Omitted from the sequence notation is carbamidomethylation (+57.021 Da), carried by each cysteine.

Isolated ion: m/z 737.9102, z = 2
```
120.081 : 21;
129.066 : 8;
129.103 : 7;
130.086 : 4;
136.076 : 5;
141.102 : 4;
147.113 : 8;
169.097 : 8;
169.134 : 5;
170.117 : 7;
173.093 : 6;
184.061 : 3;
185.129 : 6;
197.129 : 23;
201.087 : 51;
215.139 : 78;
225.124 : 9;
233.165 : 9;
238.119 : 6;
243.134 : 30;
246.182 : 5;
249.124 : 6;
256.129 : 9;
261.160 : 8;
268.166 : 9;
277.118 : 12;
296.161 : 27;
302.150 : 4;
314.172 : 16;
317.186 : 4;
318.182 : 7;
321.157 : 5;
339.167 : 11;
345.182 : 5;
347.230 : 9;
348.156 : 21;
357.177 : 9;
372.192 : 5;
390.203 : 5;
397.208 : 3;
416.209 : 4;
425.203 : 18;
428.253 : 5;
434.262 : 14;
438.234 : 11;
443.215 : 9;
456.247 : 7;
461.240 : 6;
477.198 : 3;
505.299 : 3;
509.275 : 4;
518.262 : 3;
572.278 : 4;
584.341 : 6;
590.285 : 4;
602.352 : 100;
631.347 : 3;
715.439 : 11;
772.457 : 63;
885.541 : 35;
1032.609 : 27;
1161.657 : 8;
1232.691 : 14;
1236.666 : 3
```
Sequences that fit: {"EIAEFLGLPASTVK": "confident"}
Modified residues: none | Monoisotopic mass: 1473.8079 Da | Mass error: -1.4 ppm | Residues whose order the peaks leave open: E1-I2
Fragment ions:
ion	m/z
y1	147.113
y2	246.182
y3	347.230
y4	434.262
y5	505.299
y6	602.352
y7	715.439
y8	772.457
y9	885.541
y10	1032.609
y11	1161.657
y12	1232.691
b2	243.134
b3	314.172
b4	443.215
b5	590.285
y1-H2O	129.103
y1-NH3	130.086
y6-H2O	584.341
b2-H2O	225.124
b3-H2O	296.161
b4-H2O	425.203
b5-H2O	572.278
a2	215.139
int(PA-CO)	141.102
int(PA)	169.097
int(AE-CO)	173.093
int(IA)	185.129
int(AE)	201.087
int(FL-CO)	233.165
int(PAS-H2O)	238.119
int(EF-CO)	249.124
int(PAS)	256.129
int(FL)	261.160
int(GLP)	268.166
int(EF)	277.118
int(FLG)	318.182
int(AEF)	348.156
int(PAST)	357.177
int(EFL-H2O)	372.192
int(EFL)	390.203
int(PASTV)	456.247
int(IAEF)	461.240
imm. F	120.081

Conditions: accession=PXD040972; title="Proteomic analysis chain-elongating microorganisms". The sample: organism: Clostridium kluyveri-dominated enrichment culture; material: cell pellet; medium: mineral medium. Digest: trypsin. The instrument was Q Exactive, and the fragmentation method was HCD.